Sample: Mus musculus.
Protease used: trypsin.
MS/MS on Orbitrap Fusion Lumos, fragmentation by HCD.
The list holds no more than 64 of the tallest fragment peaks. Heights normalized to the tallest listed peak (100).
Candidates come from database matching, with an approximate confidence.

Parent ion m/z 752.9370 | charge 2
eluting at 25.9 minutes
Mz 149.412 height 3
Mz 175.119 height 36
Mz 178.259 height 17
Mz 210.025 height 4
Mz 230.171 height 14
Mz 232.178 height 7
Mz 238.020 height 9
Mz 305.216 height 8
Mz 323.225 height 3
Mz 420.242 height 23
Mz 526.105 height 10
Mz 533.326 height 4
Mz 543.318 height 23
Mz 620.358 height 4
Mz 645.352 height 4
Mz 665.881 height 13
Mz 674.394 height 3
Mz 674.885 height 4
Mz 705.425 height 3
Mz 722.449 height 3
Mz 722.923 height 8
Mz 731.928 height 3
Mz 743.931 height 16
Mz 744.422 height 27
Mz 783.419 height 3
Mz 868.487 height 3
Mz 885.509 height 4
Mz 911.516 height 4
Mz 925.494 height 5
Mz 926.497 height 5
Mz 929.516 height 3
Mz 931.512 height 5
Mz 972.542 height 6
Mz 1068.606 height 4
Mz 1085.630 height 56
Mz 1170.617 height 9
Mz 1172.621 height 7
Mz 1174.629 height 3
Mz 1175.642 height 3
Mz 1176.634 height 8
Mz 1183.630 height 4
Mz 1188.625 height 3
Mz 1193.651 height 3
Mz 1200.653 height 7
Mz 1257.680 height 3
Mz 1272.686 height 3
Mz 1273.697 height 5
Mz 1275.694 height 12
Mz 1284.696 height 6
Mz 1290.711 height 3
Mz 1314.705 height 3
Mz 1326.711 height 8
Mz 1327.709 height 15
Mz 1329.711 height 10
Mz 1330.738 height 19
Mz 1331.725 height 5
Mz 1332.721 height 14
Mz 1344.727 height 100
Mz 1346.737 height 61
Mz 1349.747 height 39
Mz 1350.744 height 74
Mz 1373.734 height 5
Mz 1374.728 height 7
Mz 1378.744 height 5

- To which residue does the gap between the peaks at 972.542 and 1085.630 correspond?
  The observed gap, 113.088, agrees with the residue mass of leucine or isoleucine (L/I), 113.084.

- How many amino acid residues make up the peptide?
  It contains 7 residues.

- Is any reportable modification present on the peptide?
  Yes. Modification list: a TMTpro tag on the N-terminus and a TMTpro tag on K5.

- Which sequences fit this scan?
  [+304.2071]-DLSYK[+304.2071]DR
Chance of being right: 98%
Other contenders: -

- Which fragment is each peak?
  1085.630 → y6+
175.119 → y1+
744.422 → precursor-NH3++
420.242 → b1+
543.318 → y6++
743.931 → precursor-H2O++
665.881 → b6++
305.216 → cleaved tag
972.542 → y5+
885.509 → y4+
620.358 → b3+
533.326 → b2+
1068.606 → y6-NH3+
722.449 → y3+
868.487 → y4-NH3+
783.419 → b4+
705.425 → y3-NH3+